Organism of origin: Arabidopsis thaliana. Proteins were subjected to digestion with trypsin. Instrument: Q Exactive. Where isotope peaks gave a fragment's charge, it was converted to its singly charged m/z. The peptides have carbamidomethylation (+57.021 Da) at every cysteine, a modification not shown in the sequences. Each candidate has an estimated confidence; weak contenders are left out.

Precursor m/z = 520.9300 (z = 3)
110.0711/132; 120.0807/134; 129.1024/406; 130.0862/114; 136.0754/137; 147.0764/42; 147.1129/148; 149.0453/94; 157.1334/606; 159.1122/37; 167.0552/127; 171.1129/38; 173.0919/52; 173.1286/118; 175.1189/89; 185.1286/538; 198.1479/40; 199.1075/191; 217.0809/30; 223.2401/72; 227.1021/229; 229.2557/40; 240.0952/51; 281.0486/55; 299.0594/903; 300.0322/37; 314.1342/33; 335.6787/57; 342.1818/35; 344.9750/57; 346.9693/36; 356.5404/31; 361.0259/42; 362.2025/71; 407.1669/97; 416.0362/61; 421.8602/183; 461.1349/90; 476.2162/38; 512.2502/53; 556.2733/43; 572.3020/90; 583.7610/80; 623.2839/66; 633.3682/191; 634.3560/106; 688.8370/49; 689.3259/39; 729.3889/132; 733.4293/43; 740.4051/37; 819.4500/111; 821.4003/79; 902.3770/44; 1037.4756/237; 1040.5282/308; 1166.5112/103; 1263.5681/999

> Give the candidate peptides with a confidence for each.
ALLPESETDKDSQK
Reliability: 99%

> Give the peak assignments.
129.10,y1-H2O
130.09,y1-NH3
147.11,y1
157.13,a2
173.09,y3-NH3++
185.13,b2
314.13,internal PES
362.20,y3
421.86,y11+++
583.76,y10++
623.28,y11-H2O++
688.84,y12++
821.40,y7
1037.48,y9
1166.51,y10
1263.57,y11